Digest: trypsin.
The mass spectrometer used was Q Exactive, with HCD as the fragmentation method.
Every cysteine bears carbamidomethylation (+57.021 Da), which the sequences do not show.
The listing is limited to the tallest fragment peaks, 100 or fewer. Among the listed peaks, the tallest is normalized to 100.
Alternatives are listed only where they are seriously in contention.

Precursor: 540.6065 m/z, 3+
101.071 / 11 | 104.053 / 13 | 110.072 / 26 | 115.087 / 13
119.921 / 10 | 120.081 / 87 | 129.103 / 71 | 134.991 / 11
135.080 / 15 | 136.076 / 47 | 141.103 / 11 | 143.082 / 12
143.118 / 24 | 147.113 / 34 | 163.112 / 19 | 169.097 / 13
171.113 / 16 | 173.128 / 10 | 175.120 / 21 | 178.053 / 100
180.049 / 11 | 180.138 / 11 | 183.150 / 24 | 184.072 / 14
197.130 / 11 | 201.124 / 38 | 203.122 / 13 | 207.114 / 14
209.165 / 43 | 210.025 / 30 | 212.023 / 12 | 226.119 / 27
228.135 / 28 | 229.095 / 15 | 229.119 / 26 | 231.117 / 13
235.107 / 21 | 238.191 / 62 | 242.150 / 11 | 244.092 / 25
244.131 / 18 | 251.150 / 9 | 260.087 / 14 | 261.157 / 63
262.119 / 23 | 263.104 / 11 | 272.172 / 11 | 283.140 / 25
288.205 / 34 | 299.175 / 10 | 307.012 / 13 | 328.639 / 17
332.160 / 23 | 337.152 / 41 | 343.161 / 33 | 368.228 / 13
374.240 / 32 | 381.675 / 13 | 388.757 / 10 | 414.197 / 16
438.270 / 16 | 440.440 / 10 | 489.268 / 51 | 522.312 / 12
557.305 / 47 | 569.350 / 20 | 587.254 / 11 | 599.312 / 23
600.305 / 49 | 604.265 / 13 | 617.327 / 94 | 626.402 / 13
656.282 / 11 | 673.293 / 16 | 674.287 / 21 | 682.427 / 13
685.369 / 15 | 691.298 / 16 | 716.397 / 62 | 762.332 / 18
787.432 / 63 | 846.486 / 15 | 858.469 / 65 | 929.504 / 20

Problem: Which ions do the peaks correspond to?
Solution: Imm-Q (101.071), Imm-F (120.081), y_1-H2O (129.103), y_1 (147.113), a_2 (201.124), b_2 (229.119), int. AAV (242.150), y_2-NH3 (244.131), y_2 (261.157), int. VQD (343.161), y_3 (374.240), int. AVQD (414.197), y_4 (489.268), y_5-H2O (599.312), y_5-NH3 (600.305), y_5 (617.327), b_6-H2O (673.293), y_6 (716.397), y_7 (787.432), y_8 (858.469), y_9 (929.504)

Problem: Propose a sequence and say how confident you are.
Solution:
  IDFNNSAAAVQDINK (99%)

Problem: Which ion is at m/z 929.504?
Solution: Ion: y_9. m/z: 929.504. Corresponds to the last 9 residues (AAAVQDINK), charge 1+.

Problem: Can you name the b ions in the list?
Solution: b2.